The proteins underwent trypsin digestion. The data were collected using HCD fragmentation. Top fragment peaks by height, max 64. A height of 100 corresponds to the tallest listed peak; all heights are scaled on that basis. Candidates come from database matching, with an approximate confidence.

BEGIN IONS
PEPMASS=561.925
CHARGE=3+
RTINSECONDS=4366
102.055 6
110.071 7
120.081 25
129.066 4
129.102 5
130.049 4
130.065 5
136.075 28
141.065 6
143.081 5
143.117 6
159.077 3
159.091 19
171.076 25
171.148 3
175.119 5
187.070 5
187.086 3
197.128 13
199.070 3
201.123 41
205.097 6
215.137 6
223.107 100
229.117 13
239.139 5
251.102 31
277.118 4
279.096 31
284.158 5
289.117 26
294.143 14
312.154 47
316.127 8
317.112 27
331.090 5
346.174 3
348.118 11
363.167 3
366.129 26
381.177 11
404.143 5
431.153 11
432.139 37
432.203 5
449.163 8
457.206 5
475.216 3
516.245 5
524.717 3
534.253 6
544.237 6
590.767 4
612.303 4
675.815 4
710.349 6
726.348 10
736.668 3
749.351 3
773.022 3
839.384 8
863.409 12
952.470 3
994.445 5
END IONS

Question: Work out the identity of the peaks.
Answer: y5 at 612.303, y6 +N at 726.348, y7 +H at 863.409, y7^2 at 432.203, y8 +M at 994.445, y9^2 +W at 590.767, y11^2 +GI at 675.815, y12^2 +F at 749.351, b2 +AD at 187.070, b3-H2O at 316.127, a2 at 159.077, Imm-E at 102.055, Imm-H at 110.071, Imm-F at 120.081, Imm-W at 159.091

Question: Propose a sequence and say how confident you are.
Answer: ADFGIWMHNNPERP
Probability: 0.90
Lower-ranked matches: none close

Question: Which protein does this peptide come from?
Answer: Uncharacterized protein (GXM18_27325, A0ABX6JFG5), residues 57 to 70.